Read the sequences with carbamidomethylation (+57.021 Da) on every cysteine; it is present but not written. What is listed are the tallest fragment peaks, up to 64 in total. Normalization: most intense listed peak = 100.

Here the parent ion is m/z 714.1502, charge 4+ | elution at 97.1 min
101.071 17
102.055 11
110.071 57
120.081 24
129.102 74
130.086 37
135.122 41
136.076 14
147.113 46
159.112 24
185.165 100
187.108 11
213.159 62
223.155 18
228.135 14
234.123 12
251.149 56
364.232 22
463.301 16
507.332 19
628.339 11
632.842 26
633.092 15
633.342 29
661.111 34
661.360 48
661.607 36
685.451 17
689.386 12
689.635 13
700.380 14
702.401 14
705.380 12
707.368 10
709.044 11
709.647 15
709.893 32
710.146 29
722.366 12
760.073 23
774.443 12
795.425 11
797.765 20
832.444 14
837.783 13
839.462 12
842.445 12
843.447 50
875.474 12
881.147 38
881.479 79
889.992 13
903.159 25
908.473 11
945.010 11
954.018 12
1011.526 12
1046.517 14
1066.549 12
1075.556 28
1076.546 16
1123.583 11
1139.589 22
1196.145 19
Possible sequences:
1. VILHLKEDQTEYLEERRVKEVVK: 0.90
Precursor mass error: -1.5 ppm; Precursor neutral mass: 2852.572 Da
Fragment assignments: 185.165 a_2 | 881.479 y_21^3+ iso1 | 129.102 y_1-H2O | 213.159 b_2 | 110.071 H immonium | 251.149 internal LH | 843.447 y_20^3+ | 661.360 y_21^4+ iso1 | 147.113 y_1 | 881.147 y_21^3+ | 130.086 y_1-NH3 | 661.607 y_21^4+ iso2 | 661.111 y_21^4+ | 709.893 precursor-NH3^4+ | 633.342 y_20^4+ iso2 | 710.146 precursor-NH3^4+ iso1 | 1075.556 y_17^2+ | 632.842 y_20^4+ | 903.159 b_22^3+ | 760.073 y_18^3+ | 364.232 internal ILH | 797.765 y_19^3+ | 507.332 y_8^2+ | 1196.145 y_19^2+ | 223.155 internal LH-CO | 101.071 Q immonium | 463.301 b_4 | 709.647 precursor-H2O^4+ | 633.092 y_20^4+ iso1 | 136.076 Y immonium | 689.635 y_22^4+ iso1 | 1066.549 y_17-H2O^2+ | 689.386 y_22^4+ | 774.443 y_12^2+ | 102.055 E immonium | 945.010 y_15-NH3^2+

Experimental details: The sample was prepared from Homo sapiens. Q-Exactive Plus LC-MS/MS proteomics of cell lysate; S1-S4 are fractions or sample sets, with 'Neg' and 'Pos' probably denoting set labels. The digestion used trypsin. The data were collected using HCD fragmentation.